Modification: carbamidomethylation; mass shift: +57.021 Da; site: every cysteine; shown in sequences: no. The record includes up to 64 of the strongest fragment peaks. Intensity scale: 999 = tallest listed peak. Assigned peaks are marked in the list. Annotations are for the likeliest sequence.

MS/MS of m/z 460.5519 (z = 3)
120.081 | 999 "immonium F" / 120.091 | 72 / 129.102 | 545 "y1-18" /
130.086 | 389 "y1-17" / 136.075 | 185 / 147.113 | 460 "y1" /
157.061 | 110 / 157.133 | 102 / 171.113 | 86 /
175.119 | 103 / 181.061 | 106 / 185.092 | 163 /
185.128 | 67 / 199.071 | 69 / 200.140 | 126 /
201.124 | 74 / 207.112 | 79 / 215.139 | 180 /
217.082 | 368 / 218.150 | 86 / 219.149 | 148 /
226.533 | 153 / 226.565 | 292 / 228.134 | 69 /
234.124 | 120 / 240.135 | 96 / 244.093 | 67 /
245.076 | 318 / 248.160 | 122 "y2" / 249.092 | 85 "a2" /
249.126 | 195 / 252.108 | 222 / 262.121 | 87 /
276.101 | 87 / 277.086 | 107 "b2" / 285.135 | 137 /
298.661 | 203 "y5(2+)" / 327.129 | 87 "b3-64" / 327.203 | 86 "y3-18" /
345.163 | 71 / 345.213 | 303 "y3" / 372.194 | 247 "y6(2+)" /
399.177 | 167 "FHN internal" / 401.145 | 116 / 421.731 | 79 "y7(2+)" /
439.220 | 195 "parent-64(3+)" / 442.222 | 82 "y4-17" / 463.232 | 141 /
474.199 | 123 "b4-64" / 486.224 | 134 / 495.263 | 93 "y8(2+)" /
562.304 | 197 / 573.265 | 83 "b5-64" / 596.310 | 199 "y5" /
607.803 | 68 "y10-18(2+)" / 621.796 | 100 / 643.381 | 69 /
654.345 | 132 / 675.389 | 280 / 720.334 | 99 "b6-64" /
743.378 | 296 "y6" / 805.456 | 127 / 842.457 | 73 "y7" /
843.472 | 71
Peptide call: M(+15.99)ENFVFHNPTK
Probability correct: 99%
Also possible: none found
Mods: oxidation on M1; Precursor error: -0.1 ppm; From protein: NADH-dependent alcohol dehydrogenase (CBS1_07345, A0ABX5QTG6); Taxon: Fervidobacterium changbaicum; Measured neutral mass: 1378.634 Da

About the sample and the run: Material from Fervidobacterium changbaicum was analysed. Comparative shotgun proteomics of the thermophilic bacterium Fervidobacterium changbaicum CBS-1 grown anaerobically on chicken feather or glucose as sole carbon source. Cellular proteome and exoproteome were analysed to find enzymes involved in feather keratin degradation. Experimental condition: strain: CBS-1; genome: CP026721. The digestion used trypsin. MS/MS acquired on Orbitrap Exploris 480.